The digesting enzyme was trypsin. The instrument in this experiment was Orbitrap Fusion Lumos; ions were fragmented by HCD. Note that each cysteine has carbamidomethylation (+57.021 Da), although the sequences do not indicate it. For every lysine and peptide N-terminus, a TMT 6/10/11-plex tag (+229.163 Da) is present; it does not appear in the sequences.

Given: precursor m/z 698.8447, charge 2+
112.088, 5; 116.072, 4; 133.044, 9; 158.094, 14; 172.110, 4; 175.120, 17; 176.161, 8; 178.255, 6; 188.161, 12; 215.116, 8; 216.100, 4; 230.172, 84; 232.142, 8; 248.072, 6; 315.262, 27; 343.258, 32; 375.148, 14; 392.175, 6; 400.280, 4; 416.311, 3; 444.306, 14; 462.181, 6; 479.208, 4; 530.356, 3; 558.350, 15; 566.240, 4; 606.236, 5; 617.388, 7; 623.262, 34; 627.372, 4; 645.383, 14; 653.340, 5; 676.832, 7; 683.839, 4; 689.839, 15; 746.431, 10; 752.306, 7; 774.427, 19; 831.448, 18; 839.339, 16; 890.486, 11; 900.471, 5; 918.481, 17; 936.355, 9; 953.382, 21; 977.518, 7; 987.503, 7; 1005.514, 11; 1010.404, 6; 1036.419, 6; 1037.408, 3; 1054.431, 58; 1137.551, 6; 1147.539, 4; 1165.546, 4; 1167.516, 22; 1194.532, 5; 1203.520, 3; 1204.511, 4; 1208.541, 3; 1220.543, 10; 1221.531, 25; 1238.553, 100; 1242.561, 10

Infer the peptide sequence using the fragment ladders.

Precursor (2+) at m/z 698.8447: neutral mass 1395.675 Da.

y-ion ladder, read starting at the C-terminus, from H2O plus a proton (19.018):
y1 175.120: +156.102 = R
y2 232.142: +57.022 = G
y3 392.175: +160.033 = C(+57.02)
y4 479.208: +87.033 = S
y5 566.240: +87.032 = S
y6 623.262: +57.022 = G
y7 752.306: +129.044 = E
y8 839.339: +87.033 = S
y9 953.382: +114.043 = N
y10 1054.431: +101.049 = T
Going from the last y ion to the whole peptide (MH+): 342.25 = L/I with the terminal +229.16

Stepping through the b ions from the N-terminus, beginning from a proton (1.007):
b1 343.258: +342.251 = L/I with the terminal +229.16
b2 444.306: +101.048 = T
b3 558.350: +114.044 = N
b4 645.383: +87.033 = S
b5 774.427: +129.044 = E
b6 831.448: +57.021 = G
b7 918.481: +87.033 = S
b8 1005.514: +87.033 = S
b9 1165.546: +160.032 = C(+57.02)
End of the b ladder to MH+ - H2O: 213.13 = a mass that would fit G + R, or N + V

The spectrum matches LTNSEGSSCGR, whose calculated mass is 1395.662 Da. Telling L from I takes more than these masses.

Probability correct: 99%
Explained peaks:
175.12  y1
232.14  y2
392.18  y3
479.21  y4
566.24  y5
623.26  y6
752.31  y7
839.34  y8
953.38  y9
1054.43  y10
343.26  b1
444.31  b2
558.35  b3
645.38  b4
774.43  b5
831.45  b6
918.48  b7
1005.51  b8
1165.55  b9
158.09  y1-NH3
215.12  y2-NH3
375.15  y3-NH3
462.18  y4-NH3
606.24  y6-NH3
936.36  y9-NH3
1036.42  y10-H2O
1037.41  y10-NH3
627.37  b4-H2O
900.47  b7-H2O
987.50  b8-H2O
1147.54  b9-H2O
315.26  a1
416.31  a2
530.36  a3
617.39  a4
746.43  a5
890.49  a7
977.52  a8
1137.55  a9
689.84  precursor-H2O++
216.10  TN internal
248.07  SC internal
112.09  immonium R-NH3
133.04  immonium C(cam)
230.17  whole tag